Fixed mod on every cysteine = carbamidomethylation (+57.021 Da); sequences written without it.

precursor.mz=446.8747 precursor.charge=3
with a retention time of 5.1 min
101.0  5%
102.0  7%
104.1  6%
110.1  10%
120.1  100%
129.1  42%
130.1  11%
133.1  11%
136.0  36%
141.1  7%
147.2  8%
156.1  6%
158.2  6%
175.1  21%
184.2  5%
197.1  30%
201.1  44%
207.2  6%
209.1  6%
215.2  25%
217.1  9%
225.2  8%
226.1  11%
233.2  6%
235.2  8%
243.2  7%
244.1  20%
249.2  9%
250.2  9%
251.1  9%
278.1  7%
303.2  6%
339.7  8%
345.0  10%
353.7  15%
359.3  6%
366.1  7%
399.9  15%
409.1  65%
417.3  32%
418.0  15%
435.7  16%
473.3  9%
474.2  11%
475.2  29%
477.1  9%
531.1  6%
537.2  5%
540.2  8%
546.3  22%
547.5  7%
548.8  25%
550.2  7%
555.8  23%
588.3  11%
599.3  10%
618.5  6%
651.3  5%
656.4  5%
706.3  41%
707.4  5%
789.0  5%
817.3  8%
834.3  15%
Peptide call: ELFDQCENKR, probability 99%
Mods: only the fixed ones | Elemental formula: C55H87N17O20S | Precursor mass error: -0.8 ppm | Explained intensity: 38% | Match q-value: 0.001
Assignments:
ion	m/z
a1	102.0
F immonium	120.1
y1-NH3	158.2
y1	175.1
y3 2+	209.1
a2	215.2
b2-H2O	225.2
b2	243.2
y2	303.2
y5 2+	353.7
y3	417.3
y7 2+	475.2
y4	546.3
y8 2+	548.8
y5	706.3
y5 13C	707.4
y6	834.3

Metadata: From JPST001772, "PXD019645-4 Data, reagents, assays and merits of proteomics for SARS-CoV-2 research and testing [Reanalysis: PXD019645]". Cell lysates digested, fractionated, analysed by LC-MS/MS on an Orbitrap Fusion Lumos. Digest: trypsin. The instrument was Orbitrap Fusion Lumos. Fragment tolerance: 0.5 m/z.